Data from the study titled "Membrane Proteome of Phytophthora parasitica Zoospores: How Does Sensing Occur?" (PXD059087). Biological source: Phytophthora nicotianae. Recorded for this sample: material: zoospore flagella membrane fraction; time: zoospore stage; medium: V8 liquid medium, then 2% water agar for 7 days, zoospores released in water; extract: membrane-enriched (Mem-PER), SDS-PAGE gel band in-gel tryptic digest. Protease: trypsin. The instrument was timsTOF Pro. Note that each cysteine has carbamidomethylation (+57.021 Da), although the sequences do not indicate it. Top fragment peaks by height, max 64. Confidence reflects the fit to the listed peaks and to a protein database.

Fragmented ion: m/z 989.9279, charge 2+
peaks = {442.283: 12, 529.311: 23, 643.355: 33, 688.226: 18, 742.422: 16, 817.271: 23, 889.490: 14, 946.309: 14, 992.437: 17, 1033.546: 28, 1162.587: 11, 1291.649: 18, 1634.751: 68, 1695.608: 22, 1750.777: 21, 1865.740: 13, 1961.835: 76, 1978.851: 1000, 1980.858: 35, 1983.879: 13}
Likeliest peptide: NDDPDMEEGSFVNSPAVR (confidence 0.99)
Modifications: none | Source protein: Uncharacterized protein (AM587_10017134, W2H2S4) | Species: Phytophthora nicotianae | Measured neutral mass: 1977.841 Da
Identified fragments: [(1978.851, "prec"), (1634.751, "y15"), (643.355, "y6"), (1033.546, "y10"), (817.271, "b7"), (529.311, "y5"), (688.226, "b6"), (742.422, "y7"), (889.490, "y8"), (946.309, "b8"), (442.283, "y4"), (1162.587, "y11")]